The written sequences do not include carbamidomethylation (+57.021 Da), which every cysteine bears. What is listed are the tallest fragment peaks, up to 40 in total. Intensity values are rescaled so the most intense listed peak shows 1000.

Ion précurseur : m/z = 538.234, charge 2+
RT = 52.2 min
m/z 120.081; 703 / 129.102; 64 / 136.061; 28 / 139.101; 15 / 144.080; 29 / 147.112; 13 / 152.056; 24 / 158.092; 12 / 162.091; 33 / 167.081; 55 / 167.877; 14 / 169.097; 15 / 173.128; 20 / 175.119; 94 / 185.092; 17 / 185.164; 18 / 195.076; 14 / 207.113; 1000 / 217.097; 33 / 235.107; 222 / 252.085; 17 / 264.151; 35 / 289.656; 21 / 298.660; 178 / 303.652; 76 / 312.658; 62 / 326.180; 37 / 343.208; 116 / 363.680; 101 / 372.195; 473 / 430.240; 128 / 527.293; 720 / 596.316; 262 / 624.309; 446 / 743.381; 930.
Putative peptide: SFFS(+79.97)PSPAR, probability 99%
PTMs: phosphorylation on S4; Formula: C46H67N12O16P; Calculated monoisotopic mass: 1074.4536 Da; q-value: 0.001; Protein match: Uracil-DNA glycosylase (UNG, P13051); Location: 9-17; Observed mass: 1074.453 Da; Cleavage: one end was not made by the enzyme; Stretches of unproven order: S1-F2, F3-S4, P7-A8
Fragment annotation:
- y1, 175.119
- y3, 343.208
- y4, 430.240
- y5, 527.293
- y5++, 264.151
- b2, 235.107
- y1-NH3, 158.092
- y3-NH3, 326.180
- y6-H3PO4, 596.316
- y6-H3PO4++, 298.660
- y7-H3PO4, 743.381
- y7-H3PO4++, 372.195
- b2-H2O, 217.097
- a2, 207.113
- int PS-H2O, 167.081
- int PA, 169.097
- int PS, 185.092
- immonium F, 120.081

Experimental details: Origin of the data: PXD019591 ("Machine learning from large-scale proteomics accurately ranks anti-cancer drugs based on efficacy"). The biological source of the sample is Homo sapiens. The sample: material: cancer cell line. Protein digestion was performed with trypsin. These spectra were measured on Q Exactive Plus.